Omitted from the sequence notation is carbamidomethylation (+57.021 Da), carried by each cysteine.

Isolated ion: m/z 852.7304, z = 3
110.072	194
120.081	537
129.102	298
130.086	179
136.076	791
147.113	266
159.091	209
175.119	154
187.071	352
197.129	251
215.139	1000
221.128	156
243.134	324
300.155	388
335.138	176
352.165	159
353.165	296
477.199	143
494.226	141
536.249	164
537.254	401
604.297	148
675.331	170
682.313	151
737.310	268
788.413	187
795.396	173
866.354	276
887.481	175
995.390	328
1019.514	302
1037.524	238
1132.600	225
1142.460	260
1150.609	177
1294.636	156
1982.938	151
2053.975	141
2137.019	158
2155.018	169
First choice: EIIDSATHVALYTFEENEW(diox)EK
Confidence: about even, 40%
Also possible: none close
Ions assigned: {"a2": 215.139, "Imm-Y": 136.076, "Imm-F": 120.081, "y7": 995.390, "b2": 243.134, "b10-H2O": 1019.514, "y1-H2O": 129.102, "y6": 866.354, "y5": 737.310, "y1": 147.113, "y8": 1142.460, "b10": 1037.524, "b11-H2O": 1132.600, "Imm-W": 159.091, "Imm-H": 110.072, "y1-NH3": 130.086, "b11": 1150.609, "y3-NH3": 477.199, "y3": 494.226}

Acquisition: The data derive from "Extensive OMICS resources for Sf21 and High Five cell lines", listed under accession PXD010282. Species in the dataset: Spodoptera frugiperda and Trichoplusia ni. The sample: strain: Sf21; material: cells; extract: tryptic peptides, high pH reversed-phase prefractionated; method: MaxQuant Andromeda peak list, HCD FTMS. Proteins were cut into peptides with trypsin. Note that fragments of known charge are reported as if singly charged.